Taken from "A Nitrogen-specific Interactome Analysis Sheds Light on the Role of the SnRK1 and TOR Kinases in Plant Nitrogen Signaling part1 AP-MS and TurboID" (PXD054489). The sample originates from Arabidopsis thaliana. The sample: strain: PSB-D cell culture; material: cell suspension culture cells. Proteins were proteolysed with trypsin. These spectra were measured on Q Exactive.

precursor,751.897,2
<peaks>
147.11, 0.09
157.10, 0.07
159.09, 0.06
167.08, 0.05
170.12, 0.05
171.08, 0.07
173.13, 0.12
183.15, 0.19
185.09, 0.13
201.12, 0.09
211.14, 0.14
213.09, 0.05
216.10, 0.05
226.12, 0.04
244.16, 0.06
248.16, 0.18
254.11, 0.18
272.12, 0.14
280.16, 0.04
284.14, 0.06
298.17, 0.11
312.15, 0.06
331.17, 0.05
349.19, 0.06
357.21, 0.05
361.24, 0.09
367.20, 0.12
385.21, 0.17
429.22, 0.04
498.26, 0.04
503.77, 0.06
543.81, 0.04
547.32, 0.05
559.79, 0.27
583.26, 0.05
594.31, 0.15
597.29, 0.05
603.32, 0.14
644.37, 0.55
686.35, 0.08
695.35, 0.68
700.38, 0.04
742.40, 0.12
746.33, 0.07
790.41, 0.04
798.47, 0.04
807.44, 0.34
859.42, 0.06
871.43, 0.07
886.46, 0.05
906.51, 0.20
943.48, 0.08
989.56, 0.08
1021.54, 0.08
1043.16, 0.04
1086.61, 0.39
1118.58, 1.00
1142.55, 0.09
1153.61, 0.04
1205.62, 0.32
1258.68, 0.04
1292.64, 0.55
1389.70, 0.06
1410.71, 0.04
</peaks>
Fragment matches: 147.11 [y1] | 248.16 [y2] | 361.24 [y3] | 547.32 [y4] | 644.37 [y5] | 807.44 [y6] | 906.51 [y7] | 1021.54 [y8] | 1118.58 [y9] | 559.79 [y9^2+] | 1205.62 [y10] | 603.32 [y10^2+] | 1292.64 [y11] | 1389.70 [y12] | 695.35 [y12^2+] | 211.14 [b2] | 298.17 [b3] | 385.21 [b4] | 597.29 [b6] | 859.42 [b8] | 1142.55 [b10] | 790.41 [y6-NH3] | 594.31 [y10-H2O^2+] | 686.35 [y12-H2O^2+] | 280.16 [b3-H2O] | 367.20 [b4-H2O] | 183.15 [a2] | 357.21 [a4] | 157.10 [int PS-CO] | 167.08 [int PS-H2O] | 185.09 [int PS] | 213.09 [int PD] | 254.11 [int PSS-H2O] | 272.12 [int PSS] | 284.14 [int PW] | 312.15 [int PDV] | 159.09 [immonium W]
Likeliest peptide: LPSSPDVYPWLTK, probability 0.99
Mods: none; Elemental formula: C72H107N15O20; Theoretical neutral mass: 1501.7817 Da; Bond coverage: 12 of 12; Neutral mass: 1501.779 Da